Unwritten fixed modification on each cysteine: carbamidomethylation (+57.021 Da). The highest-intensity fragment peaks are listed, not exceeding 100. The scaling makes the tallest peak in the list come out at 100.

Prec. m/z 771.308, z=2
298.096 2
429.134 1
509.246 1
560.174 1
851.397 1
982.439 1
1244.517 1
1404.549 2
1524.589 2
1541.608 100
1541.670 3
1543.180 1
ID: HCMMMENVNYGR (90%)
Modifications: only the fixed ones
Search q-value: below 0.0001
Measured neutral mass: 1540.601 Da
Stretches of unproven order: E6-V8, N9-R12
Identified fragments:
b2 298.096
b3 429.134
y4 509.246
b4 560.174
y7 851.397
y8 982.439
y10 1244.517
y11 1404.549
precursor 1541.608

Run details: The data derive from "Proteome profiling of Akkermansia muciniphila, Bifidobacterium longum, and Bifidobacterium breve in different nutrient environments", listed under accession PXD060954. Source organism: Akkermansia muciniphila ATCC BAA-835. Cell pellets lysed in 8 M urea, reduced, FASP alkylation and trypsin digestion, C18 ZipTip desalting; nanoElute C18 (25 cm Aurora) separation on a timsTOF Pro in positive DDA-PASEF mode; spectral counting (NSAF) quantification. Conditions of this sample: strain: ATCC BAA-835; treatment: monoculture; medium: BHI base medium; material: cell pellet; time: 24 h. Enzyme: trypsin. What were the spectra measured on? timsTOF Pro.